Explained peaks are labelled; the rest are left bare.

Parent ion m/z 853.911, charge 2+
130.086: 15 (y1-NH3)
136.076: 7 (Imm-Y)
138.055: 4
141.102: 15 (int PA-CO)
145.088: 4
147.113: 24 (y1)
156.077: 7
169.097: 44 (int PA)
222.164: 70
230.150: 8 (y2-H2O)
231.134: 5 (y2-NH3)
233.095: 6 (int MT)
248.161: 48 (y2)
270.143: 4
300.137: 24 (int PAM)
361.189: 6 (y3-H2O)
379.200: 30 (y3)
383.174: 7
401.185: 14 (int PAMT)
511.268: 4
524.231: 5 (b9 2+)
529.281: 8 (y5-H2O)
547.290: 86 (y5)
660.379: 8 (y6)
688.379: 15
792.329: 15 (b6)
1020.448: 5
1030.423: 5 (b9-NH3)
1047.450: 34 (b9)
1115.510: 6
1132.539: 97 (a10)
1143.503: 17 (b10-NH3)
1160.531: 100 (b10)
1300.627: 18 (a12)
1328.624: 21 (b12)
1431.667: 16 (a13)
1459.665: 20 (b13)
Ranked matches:
1. NNEDYRSPAIPAMTK - 90%
Mods: none
Chemical formula: C72H115N21O25S
Calculated monoisotopic mass: 1705.8094 Da
Explained intensity: 85%
Cleavages seen: 6 of 14
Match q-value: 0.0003
Protein: alanine--glyoxylate transaminase (KK1_023265, A0A151T1I8)
Protein positions: 31-45
Taxon: Cajanus cajan
Neutral mass: 1705.807 Da
Residues the ladder does not order: N1-R6, S7-A9, P11-A12

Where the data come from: Organism: Cajanus cajan. Experimental condition: material: leaf. The peptides result from digestion with trypsin. Mass spectrometer: Q Exactive HF.